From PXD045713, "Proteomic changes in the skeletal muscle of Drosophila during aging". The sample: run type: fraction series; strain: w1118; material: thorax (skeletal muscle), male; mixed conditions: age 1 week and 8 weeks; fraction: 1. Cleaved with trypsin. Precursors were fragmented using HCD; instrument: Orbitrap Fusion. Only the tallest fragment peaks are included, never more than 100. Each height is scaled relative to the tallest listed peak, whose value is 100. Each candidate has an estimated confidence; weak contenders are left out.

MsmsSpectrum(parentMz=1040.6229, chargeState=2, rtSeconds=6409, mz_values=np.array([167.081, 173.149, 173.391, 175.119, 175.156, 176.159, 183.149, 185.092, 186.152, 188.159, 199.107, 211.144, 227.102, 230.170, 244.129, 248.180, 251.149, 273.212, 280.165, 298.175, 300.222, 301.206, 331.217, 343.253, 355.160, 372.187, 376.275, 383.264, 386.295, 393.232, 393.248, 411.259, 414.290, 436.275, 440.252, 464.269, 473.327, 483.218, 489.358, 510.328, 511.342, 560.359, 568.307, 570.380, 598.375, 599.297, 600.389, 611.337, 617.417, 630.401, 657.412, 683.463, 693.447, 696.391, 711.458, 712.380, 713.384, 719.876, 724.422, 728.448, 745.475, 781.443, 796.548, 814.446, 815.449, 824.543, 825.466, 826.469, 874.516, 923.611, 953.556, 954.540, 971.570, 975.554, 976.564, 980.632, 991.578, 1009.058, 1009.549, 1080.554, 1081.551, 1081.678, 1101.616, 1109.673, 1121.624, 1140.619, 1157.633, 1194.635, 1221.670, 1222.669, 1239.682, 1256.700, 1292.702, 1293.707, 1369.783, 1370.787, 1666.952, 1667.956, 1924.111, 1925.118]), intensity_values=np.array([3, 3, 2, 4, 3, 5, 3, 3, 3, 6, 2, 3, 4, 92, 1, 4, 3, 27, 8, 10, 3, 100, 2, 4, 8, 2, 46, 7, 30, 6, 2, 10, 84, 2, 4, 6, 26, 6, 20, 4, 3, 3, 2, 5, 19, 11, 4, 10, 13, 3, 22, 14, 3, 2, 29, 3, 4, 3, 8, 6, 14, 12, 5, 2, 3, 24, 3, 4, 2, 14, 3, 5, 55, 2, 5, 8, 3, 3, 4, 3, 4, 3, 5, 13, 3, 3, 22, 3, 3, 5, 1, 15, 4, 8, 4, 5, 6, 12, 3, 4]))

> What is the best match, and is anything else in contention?
1. [+229.1629]-ALPSLIVGEPEQQLK[+229.1629] (prob. 99%)

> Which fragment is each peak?
167.081 internal PS-H2O, 183.149 internal LP-CO, 185.092 internal PS, 199.107 internal EP-CO, 211.144 internal LP, 227.102 internal EP, 230.170 whole tag, 273.212 a1, 280.165 internal LPS-H2O, 298.175 internal LPS, 301.206 b1, 355.160 internal PEQ, 376.275 y1, 383.264 internal LIVG, 386.295 a2, 411.259 internal LPSL, 414.290 b2, 483.218 internal PEQQ, 489.358 y2, 510.328 internal PSLIV, 511.342 b3, 570.380 a4, 598.375 b4, 600.389 y3-NH3, 617.417 y3, 683.463 a5, 693.447 b5-H2O, 711.458 b5, 728.448 y4-NH3, 745.475 y4, 796.548 a6, 824.543 b6, 825.466 y13-NH3 2+, 874.516 y5, 923.611 b7, 953.556 y6-H2O, 954.540 y6-NH3, 971.570 y6, 980.632 b8, 1081.678 a9, 1109.673 b9, 1157.633 y8, 1239.682 y9-NH3, 1256.700 y9, 1369.783 y10, 1370.787 y10 isotope, 1666.952 y13

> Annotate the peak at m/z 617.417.
m/z 617.417 represents y3, namely the last 3 residues (QLK), charge 1+.

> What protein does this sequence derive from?
GH04232p (CT16527, Q9VPZ5), residues 346 to 360.

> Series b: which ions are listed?
b1, b2, b3, b4, b5, b6, b7, b8 and b9.

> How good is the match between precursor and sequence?
Against the calculated m/z of 1040.6245, the error is -1.6 ppm.